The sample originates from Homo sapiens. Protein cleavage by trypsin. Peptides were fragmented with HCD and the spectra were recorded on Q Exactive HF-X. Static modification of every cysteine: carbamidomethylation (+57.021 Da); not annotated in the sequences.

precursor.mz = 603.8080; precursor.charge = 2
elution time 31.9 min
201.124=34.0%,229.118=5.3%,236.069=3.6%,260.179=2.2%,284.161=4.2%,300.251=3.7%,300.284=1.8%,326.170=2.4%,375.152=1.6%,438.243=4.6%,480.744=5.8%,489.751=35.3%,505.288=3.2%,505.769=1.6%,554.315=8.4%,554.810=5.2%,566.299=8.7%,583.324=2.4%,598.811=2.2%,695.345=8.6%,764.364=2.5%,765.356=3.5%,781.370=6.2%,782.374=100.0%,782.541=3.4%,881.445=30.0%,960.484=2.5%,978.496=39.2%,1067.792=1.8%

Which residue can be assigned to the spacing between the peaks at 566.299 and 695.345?
Observed 129.046, residue mass 129.043, matched to glutamate (E).

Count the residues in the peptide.
The peptide is 10 residues long.

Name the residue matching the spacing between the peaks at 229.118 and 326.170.
The residue matching the gap of 97.052 is proline (P), residue mass 97.053.

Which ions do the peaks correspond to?
438.243 -> y3 +QER(+6), 566.299 -> y4 +Q, 695.345 -> y5 +E, 782.374 -> y6 +S, 881.445 -> y7 +V, 978.496 -> y8 +P, 489.751 -> y8^2, 229.118 -> b2 +DL, 326.170 -> b3 +P, 764.364 -> y6-H2O, 960.484 -> y8-H2O, 480.744 -> y8-H2O^2, 201.124 -> a2, 284.161 -> internal-PVS

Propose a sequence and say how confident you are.
1. DLPVSEQQER(+6) - 0.99